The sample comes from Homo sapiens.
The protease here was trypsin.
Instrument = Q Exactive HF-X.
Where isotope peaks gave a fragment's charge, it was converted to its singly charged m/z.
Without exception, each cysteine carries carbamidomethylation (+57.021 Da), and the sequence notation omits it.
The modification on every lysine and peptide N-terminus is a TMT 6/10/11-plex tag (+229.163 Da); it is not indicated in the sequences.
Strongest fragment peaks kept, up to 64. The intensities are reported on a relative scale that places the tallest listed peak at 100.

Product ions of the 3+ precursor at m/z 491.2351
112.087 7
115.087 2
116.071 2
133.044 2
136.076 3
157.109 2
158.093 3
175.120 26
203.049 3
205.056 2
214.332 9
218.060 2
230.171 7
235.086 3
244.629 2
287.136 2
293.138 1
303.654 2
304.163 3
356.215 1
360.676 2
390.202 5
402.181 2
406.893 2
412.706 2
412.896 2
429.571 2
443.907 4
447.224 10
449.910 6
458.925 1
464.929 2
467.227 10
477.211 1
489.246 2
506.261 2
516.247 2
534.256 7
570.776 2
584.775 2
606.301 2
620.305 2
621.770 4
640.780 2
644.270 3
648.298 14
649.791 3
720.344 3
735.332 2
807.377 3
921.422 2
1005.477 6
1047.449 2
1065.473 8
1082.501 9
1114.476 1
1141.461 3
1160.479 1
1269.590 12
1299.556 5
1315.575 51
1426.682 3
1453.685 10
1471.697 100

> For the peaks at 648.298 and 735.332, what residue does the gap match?
Between the peaks lies a gap of 87.034, matching serine (S), for which the residue mass is 87.032.

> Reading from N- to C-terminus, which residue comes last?
Arginine (R).

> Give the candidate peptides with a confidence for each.
CGSNSNRYER - 0.99

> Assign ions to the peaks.
112.087 [imm R-NH3], 133.044 [imm C(cam)], 136.076 [imm Y], 157.109 [y1-H2O], 158.093 [y1-NH3], 175.120 [y1], 230.171 [whole tag], 287.136 [y2-NH3], 303.654 [y4-NH3++], 304.163 [y2], 360.676 [y5-NH3++], 390.202 [b1], 412.706 [y6++], 447.224 [b2], 467.227 [y3], 506.261 [a3], 516.247 [b3-H2O], 534.256 [b3], 584.775 [b8++], 606.301 [y4-NH3], 620.305 [a4], 640.780 [b9-NH3++], 648.298 [b4], 720.344 [y5-NH3], 735.332 [b5], 807.377 [y6-NH3], 921.422 [y7-NH3], 1005.477 [b7], 1065.473 [y9-NH3], 1082.501 [y9], 1471.697 [prec]

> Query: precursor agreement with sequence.
The calculated value is m/z 491.2352, and the resulting error is -0.1 ppm.